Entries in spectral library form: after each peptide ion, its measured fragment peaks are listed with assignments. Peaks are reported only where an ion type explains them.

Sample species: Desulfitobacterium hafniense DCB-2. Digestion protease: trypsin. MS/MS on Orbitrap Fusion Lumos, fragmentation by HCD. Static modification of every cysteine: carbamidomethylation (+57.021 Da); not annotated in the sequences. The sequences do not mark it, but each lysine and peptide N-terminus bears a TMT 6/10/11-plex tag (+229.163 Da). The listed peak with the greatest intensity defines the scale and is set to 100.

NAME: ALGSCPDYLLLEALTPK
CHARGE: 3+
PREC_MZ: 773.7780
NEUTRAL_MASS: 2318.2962
m/z, Intensität [%], Zuordnung
136.076, 47, Y immonium
197.129, 3, internal-LT-H2O
199.181, 4, internal-LL-CO
213.087, 31, internal-PD
215.140, 4, internal-LT
227.176, 4, internal-LL
230.171, 27, intact tag
243.134, 7, internal-LE
286.177, 3, internal-ALT
301.208, 5, b1
314.172, 5, internal-LEA
373.119, 5, internal-CPD
376.152, 11, internal-PDY
376.277, 31, y1
414.293, 8, b2
471.315, 6, b3
473.330, 100, y2
530.351, 4, a4
540.336, 5, b4-H2O
556.367, 4, y3-H2O
558.347, 13, b4
574.378, 22, y3
669.453, 3, y4-H2O
687.463, 14, y4
690.381, 7, a5
700.366, 4, b5-H2O
718.378, 56, b5
758.500, 9, y5
869.534, 4, y6-H2O
887.544, 8, y6
930.458, 82, b7
1000.629, 4, y7
1065.526, 4, a8
1093.522, 45, b8
1178.610, 4, a9
1206.606, 27, b9
1319.689, 9, b10
Confidence: near certain, 99%

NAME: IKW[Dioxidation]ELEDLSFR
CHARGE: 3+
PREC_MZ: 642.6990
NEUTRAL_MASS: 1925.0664
m/z, Intensität [%], Zuordnung
102.056, 11, E immonium
120.081, 39, F immonium
158.093, 18, y1-NH3
175.120, 52, y1
230.171, 100, intact tag
305.162, 21, y2-NH3
315.259, 12, a1
343.256, 22, b1
522.306, 57, y4
524.316, 24, b4²⁺
580.860, 17, b5²⁺
637.334, 13, y5
645.382, 33, b6²⁺
702.895, 72, b7²⁺
879.467, 11, y7
1008.497, 19, y8
1209.545, 20, y9-NH3
Confidence: very likely, 90%

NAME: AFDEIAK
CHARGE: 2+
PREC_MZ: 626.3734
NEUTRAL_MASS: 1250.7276
m/z, Intensität [%], Zuordnung
120.081, 5, F immonium
230.171, 100, intact tag
273.214, 15, a1
301.209, 21, b1
376.278, 85, y1
447.315, 21, y2
448.279, 5, b2
560.401, 5, y3
563.305, 20, b3
689.441, 9, y4
692.349, 17, b4
777.437, 5, a5
804.469, 6, y5
805.434, 10, b5
876.468, 10, b6
951.541, 5, y6
Confidence: near certain, 99%

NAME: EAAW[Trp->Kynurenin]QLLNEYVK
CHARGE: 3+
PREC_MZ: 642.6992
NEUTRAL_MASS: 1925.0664
m/z, Intensität [%], Zuordnung
101.071, 8, Q immonium
136.076, 16, Y immonium
216.099, 9, internal-NE-CO
226.083, 9, internal-NE-H2O
228.135, 10, internal-LN
230.171, 47, intact tag
244.094, 19, internal-NE
331.220, 4, a1
357.178, 6, internal-LNE
359.214, 21, b1
376.277, 100, y1
402.257, 5, a2
407.157, 5, internal-NEY
430.252, 46, b2
473.294, 9, a3
475.346, 81, y2
501.289, 65, b3
638.410, 61, y3
691.364, 54, b4
749.441, 7, y4-H2O
767.452, 27, y4
791.428, 14, a5
801.412, 6, b5-H2O
819.422, 93, b5
864.468, 8, y5-NH3
881.496, 41, y5
904.513, 5, a6
932.506, 30, b6
994.579, 10, y6
1045.590, 11, b7
Confidence: very likely, 90%